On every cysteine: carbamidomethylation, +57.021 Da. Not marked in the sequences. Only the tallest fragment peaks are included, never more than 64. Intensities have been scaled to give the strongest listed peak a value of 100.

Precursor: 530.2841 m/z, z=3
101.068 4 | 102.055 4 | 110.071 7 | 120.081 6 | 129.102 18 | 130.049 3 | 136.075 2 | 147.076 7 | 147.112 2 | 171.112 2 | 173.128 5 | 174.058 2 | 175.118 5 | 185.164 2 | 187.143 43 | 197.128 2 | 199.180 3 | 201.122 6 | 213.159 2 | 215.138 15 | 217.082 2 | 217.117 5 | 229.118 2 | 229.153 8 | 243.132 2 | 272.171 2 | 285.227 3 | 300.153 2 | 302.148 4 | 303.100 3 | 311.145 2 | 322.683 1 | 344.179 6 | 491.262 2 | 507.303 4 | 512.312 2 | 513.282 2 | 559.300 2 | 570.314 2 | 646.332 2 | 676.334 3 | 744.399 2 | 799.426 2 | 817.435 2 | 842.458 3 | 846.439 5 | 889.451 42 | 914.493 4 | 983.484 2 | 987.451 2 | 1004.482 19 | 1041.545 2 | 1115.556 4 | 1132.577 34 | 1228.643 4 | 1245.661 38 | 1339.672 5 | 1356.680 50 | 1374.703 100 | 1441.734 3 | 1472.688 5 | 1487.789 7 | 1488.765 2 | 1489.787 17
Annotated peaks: 175.118 = y1 | 676.334 = y7 | 889.451 = y9 | 1004.482 = y10 | 1132.577 = y11 | 1245.661 = y12 | 1374.703 = y13 | 1487.789 = y14 | 744.399 = y14^2+ | 215.138 = b2 | 344.179 = b3 | 987.451 = y10-NH3 | 1115.556 = y11-NH3 | 1228.643 = y12-NH3 | 197.128 = b2-H2O | 187.143 = a2 | 243.132 = internal-IE | 102.055 = E immonium
Interpretation: TIEIKDGRGQASTGR
P(correct): 0.99
Formula: C64H113N23O24
Calculated mass: 1587.8329 Da
Error: -1.5 ppm
Bond coverage: 8 of 14
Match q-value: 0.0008
Source protein: Smoothelin (Smtn, Q921U8)
Neutral mass: 1587.830 Da
Order not fixed by the main ion series: G7-R8, G9-G14

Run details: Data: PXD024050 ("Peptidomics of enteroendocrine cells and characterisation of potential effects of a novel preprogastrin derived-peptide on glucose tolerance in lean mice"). The material is from Mus musculus. Digestion enzyme: none used. Tandem mass spectra were obtained on Q Exactive.